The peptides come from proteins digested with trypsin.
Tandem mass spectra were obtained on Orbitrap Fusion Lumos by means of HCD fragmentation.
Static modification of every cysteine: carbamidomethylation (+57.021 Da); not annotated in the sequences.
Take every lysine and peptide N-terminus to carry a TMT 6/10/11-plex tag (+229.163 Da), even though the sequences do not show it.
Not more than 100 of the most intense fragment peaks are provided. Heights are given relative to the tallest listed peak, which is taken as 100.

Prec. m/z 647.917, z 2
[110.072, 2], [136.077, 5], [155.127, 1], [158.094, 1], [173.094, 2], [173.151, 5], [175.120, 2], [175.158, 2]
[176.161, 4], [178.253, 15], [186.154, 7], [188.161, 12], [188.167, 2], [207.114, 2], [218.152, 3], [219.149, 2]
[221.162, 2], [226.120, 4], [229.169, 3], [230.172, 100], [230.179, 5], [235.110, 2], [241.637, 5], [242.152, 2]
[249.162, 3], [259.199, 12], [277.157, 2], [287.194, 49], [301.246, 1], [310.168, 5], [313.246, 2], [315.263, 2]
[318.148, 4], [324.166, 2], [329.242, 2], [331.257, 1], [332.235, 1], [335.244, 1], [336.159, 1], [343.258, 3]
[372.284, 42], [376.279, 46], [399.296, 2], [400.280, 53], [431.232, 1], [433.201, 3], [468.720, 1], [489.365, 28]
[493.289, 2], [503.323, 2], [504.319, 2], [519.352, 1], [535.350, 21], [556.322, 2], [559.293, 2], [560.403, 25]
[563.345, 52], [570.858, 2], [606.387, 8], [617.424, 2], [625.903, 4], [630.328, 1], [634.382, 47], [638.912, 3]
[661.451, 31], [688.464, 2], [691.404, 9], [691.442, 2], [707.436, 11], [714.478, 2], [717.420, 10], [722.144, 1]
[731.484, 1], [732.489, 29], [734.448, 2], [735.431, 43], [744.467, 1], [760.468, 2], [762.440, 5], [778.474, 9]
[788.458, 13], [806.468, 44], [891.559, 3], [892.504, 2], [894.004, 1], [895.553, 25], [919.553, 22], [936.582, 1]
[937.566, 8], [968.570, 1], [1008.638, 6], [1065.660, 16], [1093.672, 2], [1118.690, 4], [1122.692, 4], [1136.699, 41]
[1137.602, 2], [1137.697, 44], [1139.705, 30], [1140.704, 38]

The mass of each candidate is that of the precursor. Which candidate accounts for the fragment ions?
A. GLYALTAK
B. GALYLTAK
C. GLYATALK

Best fit: C
The b and y ion matches total 10 for A, 6 for B and 14 for C.

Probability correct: 0.99
Peak identities: 136.077 -> imm(Y); 173.094 -> int(AT); 207.114 -> int(YA-CO); 230.172 -> cleaved tag; 235.110 -> int(YA); 249.162 -> int(LY-CO); 259.199 -> a1; 277.157 -> int(LY); 287.194 -> b1; 318.148 -> int(YAT-H2O); 336.159 -> int(YAT); 372.284 -> a2; 376.279 -> y1; 400.280 -> b2; 489.365 -> y2; 535.350 -> a3; 560.403 -> y3; 563.345 -> b3; 606.387 -> a4; 634.382 -> b4; 638.912 -> parent-H2O(2+); 661.451 -> y4; 707.436 -> a5; 714.478 -> y5-H2O; 717.420 -> b5-H2O; 732.489 -> y5; 735.431 -> b5; 778.474 -> a6; 788.458 -> b6-H2O; 806.468 -> b6; 891.559 -> a7; 895.553 -> y6; 919.553 -> b7; 1008.638 -> y7